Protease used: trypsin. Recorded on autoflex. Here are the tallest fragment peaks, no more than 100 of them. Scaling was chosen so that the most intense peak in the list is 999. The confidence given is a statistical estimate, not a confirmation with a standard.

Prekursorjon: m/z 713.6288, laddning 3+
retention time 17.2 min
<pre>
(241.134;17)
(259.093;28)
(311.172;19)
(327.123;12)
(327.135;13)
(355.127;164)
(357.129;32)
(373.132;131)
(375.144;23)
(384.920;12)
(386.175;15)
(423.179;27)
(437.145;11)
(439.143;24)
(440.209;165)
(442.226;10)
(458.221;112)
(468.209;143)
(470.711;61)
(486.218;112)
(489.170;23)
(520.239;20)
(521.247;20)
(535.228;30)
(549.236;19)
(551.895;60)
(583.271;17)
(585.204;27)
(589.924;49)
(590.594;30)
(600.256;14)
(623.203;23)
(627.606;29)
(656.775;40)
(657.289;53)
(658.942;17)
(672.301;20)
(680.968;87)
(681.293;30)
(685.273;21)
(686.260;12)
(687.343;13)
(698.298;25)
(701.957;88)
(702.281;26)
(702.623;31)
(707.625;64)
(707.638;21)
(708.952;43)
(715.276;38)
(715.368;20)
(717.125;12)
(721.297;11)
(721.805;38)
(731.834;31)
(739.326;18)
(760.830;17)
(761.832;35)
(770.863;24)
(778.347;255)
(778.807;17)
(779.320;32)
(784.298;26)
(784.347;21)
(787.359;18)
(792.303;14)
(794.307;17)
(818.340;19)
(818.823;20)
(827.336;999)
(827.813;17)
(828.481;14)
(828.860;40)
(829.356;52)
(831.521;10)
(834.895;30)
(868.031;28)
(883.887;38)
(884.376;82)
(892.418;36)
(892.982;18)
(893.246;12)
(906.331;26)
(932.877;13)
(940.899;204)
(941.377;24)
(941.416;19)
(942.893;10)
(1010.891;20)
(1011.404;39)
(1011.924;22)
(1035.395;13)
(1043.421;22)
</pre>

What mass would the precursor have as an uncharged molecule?
A neutral mass of 2137.865 Da follows from (m/z − 1.00728) × 3.

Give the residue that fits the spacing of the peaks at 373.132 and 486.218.
Difference 113.086, in line with leucine or isoleucine (L/I) (residue mass 113.084).

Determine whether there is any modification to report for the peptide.
Yes, the peptide is modified: phosphorylation on S14.

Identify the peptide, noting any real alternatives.
1) EENLPDENEEQKQS[Phospho]NQK (prob. 0.99)

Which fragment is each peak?
259.09 b2
355.13 b3-H2O
373.13 b3
440.21 internal-NLPD
458.22 a4
468.21 b4-H2O
470.71 y7(2+)
486.22 b4
535.23 y8(2+)
583.27 b5
627.61 y15(3+)
656.78 y10(2+)
672.30 y11-H3PO4(2+)
680.97 precursor-H3PO4(3+)
698.30 b6
707.63 precursor-H2O(3+)
721.30 y11(2+)
778.35 y13-H3PO4(2+)
778.81 y12(2+)
818.34 y13-H2O(2+)
818.82 y13-NH3(2+)
827.34 b7
834.90 y14-H3PO4(2+)
883.89 y14(2+)
932.88 b15(2+)
940.90 y15(2+)
941.38 b8